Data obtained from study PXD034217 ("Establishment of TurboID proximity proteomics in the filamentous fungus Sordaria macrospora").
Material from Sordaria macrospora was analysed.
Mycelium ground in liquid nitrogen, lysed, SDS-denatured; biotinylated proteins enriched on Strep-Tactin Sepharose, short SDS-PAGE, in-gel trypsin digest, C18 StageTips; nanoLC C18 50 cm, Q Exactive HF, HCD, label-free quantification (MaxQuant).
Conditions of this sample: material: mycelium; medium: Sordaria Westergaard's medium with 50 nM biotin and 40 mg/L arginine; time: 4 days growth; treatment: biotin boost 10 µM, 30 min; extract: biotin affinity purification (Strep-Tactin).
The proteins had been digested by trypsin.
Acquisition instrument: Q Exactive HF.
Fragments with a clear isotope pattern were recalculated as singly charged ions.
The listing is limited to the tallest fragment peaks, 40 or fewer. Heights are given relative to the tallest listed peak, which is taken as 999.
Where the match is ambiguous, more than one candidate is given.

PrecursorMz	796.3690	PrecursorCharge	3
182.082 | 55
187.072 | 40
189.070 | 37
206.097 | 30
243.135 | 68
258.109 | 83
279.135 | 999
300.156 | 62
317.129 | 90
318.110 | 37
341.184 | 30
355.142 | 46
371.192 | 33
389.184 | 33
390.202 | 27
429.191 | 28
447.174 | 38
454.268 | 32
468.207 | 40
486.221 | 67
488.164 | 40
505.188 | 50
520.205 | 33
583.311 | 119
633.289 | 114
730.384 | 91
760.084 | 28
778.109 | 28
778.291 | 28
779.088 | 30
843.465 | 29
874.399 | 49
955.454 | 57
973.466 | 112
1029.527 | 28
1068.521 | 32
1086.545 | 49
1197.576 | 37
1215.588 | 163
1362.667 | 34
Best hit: AGELDFPGSVLEFLEGMMGQPY
ID confidence: 0.99
PTMs: none
Molecular formula: C108H159N23O34S2
Intensity explained: 82%
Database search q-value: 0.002
Taxon: Sordaria macrospora
Observed mass: 2386.085 Da
Order not fixed by the main ion series: A1-E3, P7-S9, L14-Q20
Peak identities: y1 at 182.082 | int GE at 187.072 | int GM at 189.070 | int EL at 243.135 | b3 at 258.109 | y2 at 279.135 | int GEL at 300.156 | int MGQ at 317.129 | int EGM at 318.110 | int PGSV at 341.184 | b4 at 371.192 | y3-H2O at 389.184 | int LEF at 390.202 | int PGSVL at 454.268 | b5-H2O at 468.207 | b5 at 486.221 | int PGSVLE at 583.311 | b6 at 633.289 | b9 at 874.399 | b10-H2O at 955.454 | b10 at 973.466 | b11 at 1086.545 | b12-H2O at 1197.576 | b12 at 1215.588 | b13 at 1362.667